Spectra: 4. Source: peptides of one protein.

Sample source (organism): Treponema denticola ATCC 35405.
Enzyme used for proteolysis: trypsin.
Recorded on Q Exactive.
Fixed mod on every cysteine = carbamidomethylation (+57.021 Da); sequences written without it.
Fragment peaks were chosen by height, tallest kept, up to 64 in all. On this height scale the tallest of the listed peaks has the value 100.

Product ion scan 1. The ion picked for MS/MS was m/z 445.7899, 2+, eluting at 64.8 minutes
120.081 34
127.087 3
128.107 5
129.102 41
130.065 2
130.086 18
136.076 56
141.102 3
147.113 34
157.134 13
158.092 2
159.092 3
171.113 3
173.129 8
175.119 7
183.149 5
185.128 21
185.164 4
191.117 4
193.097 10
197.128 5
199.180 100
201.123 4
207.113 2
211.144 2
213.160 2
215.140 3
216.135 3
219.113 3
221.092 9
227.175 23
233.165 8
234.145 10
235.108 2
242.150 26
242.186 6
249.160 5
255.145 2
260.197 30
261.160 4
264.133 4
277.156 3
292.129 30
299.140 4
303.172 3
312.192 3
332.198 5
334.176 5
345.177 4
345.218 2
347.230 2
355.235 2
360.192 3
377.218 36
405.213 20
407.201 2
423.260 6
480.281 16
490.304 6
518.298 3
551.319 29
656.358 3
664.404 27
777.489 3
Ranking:
  LIIAGYLK | 99%
Labelled peaks:
120.081 34 ?
127.087 3 ?
128.107 5 ?
129.102 41 y1-18
130.065 2 ?
130.086 18 y1-17
136.076 56 immonium Y
141.102 3 ?
147.113 34 y1
157.134 13 int(IA-28)
158.092 2 ?
159.092 3 ?
171.113 3 ?
173.129 8 ?
175.119 7 ?
183.149 5 ?
185.128 21 int(IA)
185.164 4 ?
191.117 4 ?
193.097 10 int(GY-28)
197.128 5 ?
199.180 100 a2
201.123 4 ?
207.113 2 ?
211.144 2 ?
213.160 2 ?
215.140 3 ?
216.135 3 ?
219.113 3 ?
221.092 9 int(GY)
227.175 23 b2
233.165 8 ?
234.145 10 ?
235.108 2 ?
242.150 26 int(IAG)
242.186 6 y2-18
249.160 5 int(YL-28)
255.145 2 ?
260.197 30 y2
261.160 4 ?
264.133 4 ?
277.156 3 int(YL)
292.129 30 int(AGY)
299.140 4 ?
303.172 3 ?
312.192 3 ?
332.198 5 ?
334.176 5 int(GYL)
345.177 4 ?
345.218 2 ?
347.230 2 ?
355.235 2 int(IIAG)
360.192 3 ?
377.218 36 ?
405.213 20 int(IAGY)
407.201 2 ?
423.260 6 y3
480.281 16 y4
490.304 6 ?
518.298 3 ?
551.319 29 y5
656.358 3 ?
664.404 27 y6
777.489 3 y7

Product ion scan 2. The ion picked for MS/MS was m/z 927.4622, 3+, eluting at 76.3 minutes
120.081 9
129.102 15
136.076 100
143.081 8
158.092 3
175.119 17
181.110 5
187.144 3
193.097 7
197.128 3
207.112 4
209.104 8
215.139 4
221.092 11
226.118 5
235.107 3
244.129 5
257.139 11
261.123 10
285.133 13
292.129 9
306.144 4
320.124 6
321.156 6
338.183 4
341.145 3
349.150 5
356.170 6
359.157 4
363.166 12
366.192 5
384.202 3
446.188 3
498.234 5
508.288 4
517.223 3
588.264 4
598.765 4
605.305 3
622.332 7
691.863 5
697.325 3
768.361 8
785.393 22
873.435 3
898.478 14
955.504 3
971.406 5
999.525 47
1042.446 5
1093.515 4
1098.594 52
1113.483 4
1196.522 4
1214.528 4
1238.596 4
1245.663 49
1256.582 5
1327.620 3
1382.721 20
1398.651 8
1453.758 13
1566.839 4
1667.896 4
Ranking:
  AAYGYSDKDAATLAHFVTIYNAVYR | 99%
Labelled peaks:
120.081 9 immonium F
129.102 15 ?
136.076 100 immonium Y
143.081 8 b2
158.092 3 y1-17
175.119 17 y1
181.110 5 int(AH-28)
187.144 3 int(TL-28)
193.097 7 int(YG-28)
197.128 3 int(TL-18)
207.112 4 int(AY-28)
209.104 8 int(AH)
215.139 4 int(TL)
221.092 11 int(YG)
226.118 5 ?
235.107 3 int(AY)
244.129 5 int(DK)
257.139 11 int(HF-28)
261.123 10 ?
285.133 13 int(HF)
292.129 9 int(AYG)
306.144 4 b3
320.124 6 ?
321.156 6 y2-17
338.183 4 y2
341.145 3 ?
349.150 5 int(YNA)
356.170 6 int(AHF)
359.157 4 int(DKD)
363.166 12 b4
366.192 5 ?
384.202 3 int(HFV)
446.188 3 int(SDKD)
498.234 5 ?
508.288 4 y4
517.223 3 ?
588.264 4 ?
598.765 4 b12-18^2+
605.305 3 y5-17
622.332 7 y5
691.863 5 y11^2+
697.325 3 ?
768.361 8 b15^2+
785.393 22 y6
873.435 3 ?
898.478 14 y7
955.504 3 ?
971.406 5 b9
999.525 47 y8
1042.446 5 b10
1093.515 4 ?
1098.594 52 y9
1113.483 4 b11
1196.522 4 b12-18
1214.528 4 b12
1238.596 4 ?
1245.663 49 y10
1256.582 5 ?
1327.620 3 b13
1382.721 20 y11
1398.651 8 b14
1453.758 13 y12
1566.839 4 y13
1667.896 4 y14

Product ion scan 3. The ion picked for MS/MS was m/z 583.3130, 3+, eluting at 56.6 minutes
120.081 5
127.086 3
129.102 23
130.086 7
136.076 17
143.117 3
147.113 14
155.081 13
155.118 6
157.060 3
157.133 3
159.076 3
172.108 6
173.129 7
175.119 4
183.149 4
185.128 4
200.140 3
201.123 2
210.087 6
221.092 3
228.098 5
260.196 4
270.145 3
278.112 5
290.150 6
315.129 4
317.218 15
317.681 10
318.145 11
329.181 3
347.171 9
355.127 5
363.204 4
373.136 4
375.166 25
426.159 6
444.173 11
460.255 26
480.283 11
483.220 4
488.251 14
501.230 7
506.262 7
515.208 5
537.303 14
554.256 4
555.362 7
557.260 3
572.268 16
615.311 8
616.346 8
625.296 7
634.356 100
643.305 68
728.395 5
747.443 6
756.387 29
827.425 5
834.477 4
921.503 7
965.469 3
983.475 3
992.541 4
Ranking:
  KAEGDAAIASSIPGYGLK | 99%
Labelled peaks:
120.081 5 ?
127.086 3 int(PG-28)
129.102 23 y1-18
130.086 7 y1-17
136.076 17 immonium Y
143.117 3 ?
147.113 14 y1
155.081 13 int(PG)
155.118 6 ?
157.060 3 ?
157.133 3 int(AI-28)
159.076 3 int(AS)
172.108 6 ?
173.129 7 int(SI-28)
175.119 4 ?
183.149 4 ?
185.128 4 int(AI)
200.140 3 b2
201.123 2 int(SI)
210.087 6 ?
221.092 3 int(GY)
228.098 5 ?
260.196 4 y2
270.145 3 ?
278.112 5 int(GYG)
290.150 6 ?
315.129 4 int(GDAA)
317.218 15 y3
317.681 10 y6^2+
318.145 11 int(PGY)
329.181 3 b3
347.171 9 ?
355.127 5 ?
363.204 4 ?
373.136 4 int(AEGD)
375.166 25 int(PGYG)
426.159 6 ?
444.173 11 ?
460.255 26 ?
480.283 11 y4
483.220 4 b5-18
488.251 14 int(PGYGL)
501.230 7 b5
506.262 7 ?
515.208 5 ?
537.303 14 y5
554.256 4 b6-18
555.362 7 ?
557.260 3 ?
572.268 16 b6
615.311 8 a7
616.346 8 ?
625.296 7 b7-18
634.356 100 y6
643.305 68 b7
728.395 5 a8
747.443 6 y7
756.387 29 b8
827.425 5 b9
834.477 4 y8
921.503 7 y9
965.469 3 ?
983.475 3 b11-18
992.541 4 y10

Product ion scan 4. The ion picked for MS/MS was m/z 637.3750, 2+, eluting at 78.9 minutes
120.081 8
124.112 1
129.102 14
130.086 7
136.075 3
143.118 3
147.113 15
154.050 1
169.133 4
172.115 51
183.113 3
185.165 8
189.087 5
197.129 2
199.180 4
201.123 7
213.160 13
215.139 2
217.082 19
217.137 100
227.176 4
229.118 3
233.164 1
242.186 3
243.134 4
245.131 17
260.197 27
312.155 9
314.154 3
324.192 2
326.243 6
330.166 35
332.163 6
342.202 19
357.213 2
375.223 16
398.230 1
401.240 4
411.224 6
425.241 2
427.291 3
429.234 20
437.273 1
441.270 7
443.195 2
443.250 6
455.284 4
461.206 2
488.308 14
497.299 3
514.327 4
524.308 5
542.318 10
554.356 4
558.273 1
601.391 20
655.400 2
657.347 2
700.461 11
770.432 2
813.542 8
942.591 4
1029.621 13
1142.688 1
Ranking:
  MLSELVLLDLK | 99%
Labelled peaks:
120.081 8 ?
124.112 1 ?
129.102 14 y1-18
130.086 7 y1-17
136.075 3 ?
143.118 3 ?
147.113 15 y1
154.050 1 ?
169.133 4 ?
172.115 51 ?
183.113 3 int(LS-18)
185.165 8 int(LV-28)
189.087 5 int(SE-28)
197.129 2 ?
199.180 4 int(LL-28)
201.123 7 int(LS)
213.160 13 int(LV)
215.139 2 int(EL-28)
217.082 19 int(SE)
217.137 100 a2
227.176 4 int(LL)
229.118 3 int(LD)
233.164 1 ?
242.186 3 y2-18
243.134 4 int(EL)
245.131 17 b2
260.197 27 y2
312.155 9 int(LSE-18)
314.154 3 b3-18
324.192 2 int(ELV-18)
326.243 6 int(LVL)
330.166 35 int(LSE)
332.163 6 b3
342.202 19 int(ELV)
357.213 2 y3-18
375.223 16 y3
398.230 1 ?
401.240 4 ?
411.224 6 ?
425.241 2 ?
427.291 3 ?
429.234 20 int(SELV)
437.273 1 ?
441.270 7 int(VLLD)
443.195 2 b4-18
443.250 6 int(LSEL)
455.284 4 int(ELVL)
461.206 2 b4
488.308 14 y4
497.299 3 ?
514.327 4 ?
524.308 5 ?
542.318 10 ?
554.356 4 ?
558.273 1 ?
601.391 20 y5
655.400 2 ?
657.347 2 ?
700.461 11 y6
770.432 2 ?
813.542 8 y7
942.591 4 y8
1029.621 13 y9
1142.688 1 ?

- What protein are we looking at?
  Antigen, putative (TDE_2699, Q73J77).

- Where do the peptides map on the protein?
  LIIAGYLK (111-118), AAYGYSDKDAATLAHFVTIYNAVYR (119-143), KAEGDAAIASSIPGYGLK (380-397), MLSELVLLDLK (404-414).

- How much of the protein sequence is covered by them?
  That is 62 of 555 residues, so 11%.